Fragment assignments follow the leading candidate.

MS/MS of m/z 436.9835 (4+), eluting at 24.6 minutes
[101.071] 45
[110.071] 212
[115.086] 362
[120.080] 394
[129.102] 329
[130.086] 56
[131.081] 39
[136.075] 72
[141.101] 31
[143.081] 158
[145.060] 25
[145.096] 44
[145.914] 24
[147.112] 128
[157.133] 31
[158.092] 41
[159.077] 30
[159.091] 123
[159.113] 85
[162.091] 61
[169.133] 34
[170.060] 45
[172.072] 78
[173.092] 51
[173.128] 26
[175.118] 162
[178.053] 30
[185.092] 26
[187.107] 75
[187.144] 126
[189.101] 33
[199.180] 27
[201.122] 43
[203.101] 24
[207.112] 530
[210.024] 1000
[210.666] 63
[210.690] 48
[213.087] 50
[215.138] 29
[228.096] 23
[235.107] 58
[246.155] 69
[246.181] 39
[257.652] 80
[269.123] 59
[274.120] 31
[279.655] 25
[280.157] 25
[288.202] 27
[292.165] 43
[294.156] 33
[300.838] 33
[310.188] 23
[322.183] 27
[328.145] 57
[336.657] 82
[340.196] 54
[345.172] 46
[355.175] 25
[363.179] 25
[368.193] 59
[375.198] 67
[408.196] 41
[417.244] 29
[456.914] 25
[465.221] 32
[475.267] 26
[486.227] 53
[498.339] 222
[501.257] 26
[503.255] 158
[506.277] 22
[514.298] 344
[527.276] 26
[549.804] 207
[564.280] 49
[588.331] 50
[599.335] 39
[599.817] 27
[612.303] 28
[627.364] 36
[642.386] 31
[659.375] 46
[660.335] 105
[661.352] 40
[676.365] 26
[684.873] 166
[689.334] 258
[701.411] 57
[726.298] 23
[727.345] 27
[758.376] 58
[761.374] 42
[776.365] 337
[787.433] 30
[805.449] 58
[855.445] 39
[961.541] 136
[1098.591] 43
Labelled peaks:
* 147.112 = y1 +K
* 246.181 = y2 +V
* 417.244 = y4 +GN
* 514.298 = y5 +P
* 257.652 = y5²⁺
* 642.386 = y6 +K
* 805.449 = y7 +Y
* 961.541 = y9 +GV
* 1098.591 = y10 +H
* 549.804 = y10²⁺
* 599.335 = y11²⁺ +V
* 684.873 = y13²⁺ +GN
* 456.914 = y13³⁺
* 143.081 = b2 +AA
* 129.102 = y1-H2O
* 130.086 = y1-NH3
* 676.365 = y13-NH3²⁺
* 115.086 = a2
* 269.123 = int. PGN
* 294.156 = int. VHG
* 368.193 = int. PGNV
* 408.196 = int. GNVH
* 110.071 = H immonium
* 120.080 = F immonium
* 136.075 = Y immonium
What it could be: {"AASFGNVHGVYKPGNVK": "high, 99%"}
Modified residues: none
Formula: C79H121N23O22
Cleavages seen: 11 of 16
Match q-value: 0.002
Observed mass: 1743.905 Da
Order taken from the database: S3-F4, G5-N6, G9-V10, G14-N15

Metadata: The protease here was trypsin. For these measurements the instrument was Q Exactive HF.